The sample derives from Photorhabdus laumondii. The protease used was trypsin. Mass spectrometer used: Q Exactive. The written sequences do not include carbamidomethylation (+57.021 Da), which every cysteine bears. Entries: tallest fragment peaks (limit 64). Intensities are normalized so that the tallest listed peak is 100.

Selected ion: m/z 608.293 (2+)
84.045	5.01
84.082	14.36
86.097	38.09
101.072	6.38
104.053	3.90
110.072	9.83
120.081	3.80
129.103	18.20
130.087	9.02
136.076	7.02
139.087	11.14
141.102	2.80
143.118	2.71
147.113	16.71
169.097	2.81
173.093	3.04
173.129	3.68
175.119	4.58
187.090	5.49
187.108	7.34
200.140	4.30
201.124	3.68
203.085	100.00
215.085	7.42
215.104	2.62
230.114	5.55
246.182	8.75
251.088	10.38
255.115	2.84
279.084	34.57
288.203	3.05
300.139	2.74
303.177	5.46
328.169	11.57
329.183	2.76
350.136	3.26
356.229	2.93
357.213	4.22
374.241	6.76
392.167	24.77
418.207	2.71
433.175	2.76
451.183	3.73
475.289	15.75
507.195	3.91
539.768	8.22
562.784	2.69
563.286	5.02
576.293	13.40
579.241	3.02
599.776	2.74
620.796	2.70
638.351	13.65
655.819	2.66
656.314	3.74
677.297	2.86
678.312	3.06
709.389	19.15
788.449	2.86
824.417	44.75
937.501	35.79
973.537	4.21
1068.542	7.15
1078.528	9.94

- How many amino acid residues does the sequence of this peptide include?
  It contains 10 residues.

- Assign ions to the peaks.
  * 84.045 = Imm-Q-NH3
* 84.082 = Imm-K-NH3
* 86.097 = Imm-L/I
* 101.072 = Imm-Q
* 104.053 = Imm-M
* 129.103 = y1-H2O
* 130.087 = y1-NH3
* 136.076 = Imm-Y
* 147.113 = y1
* 215.085 = b2-CH4SO
* 230.114 = internal TQ
* 246.182 = y2
* 251.088 = a2
* 279.084 = b2
* 328.169 = b3-CH4SO
* 329.183 = internal TQV
* 350.136 = internal DAY
* 356.229 = y3-H2O
* 357.213 = y3-NH3
* 374.241 = y3
* 392.167 = b3
* 451.183 = internal DAYT
* 475.289 = y4
* 507.195 = b4
* 576.293 = precursor-CH4SO 2+
* 599.776 = precursor-NH3 2+
* 638.351 = y5
* 677.297 = b6-CH4SO
* 709.389 = y6
* 824.417 = y7
* 937.501 = y8
* 1068.542 = y9

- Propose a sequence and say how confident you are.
  M[Oxidation]MLDAYTQVK (0.90); MM[Oxidation]LDAYTQVK (0.05)
Too few site-determining ions to place the modification firmly.

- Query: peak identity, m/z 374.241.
  m/z 374.241 is labelled y3, which refers to the last 3 residues (QVK), charge 1+.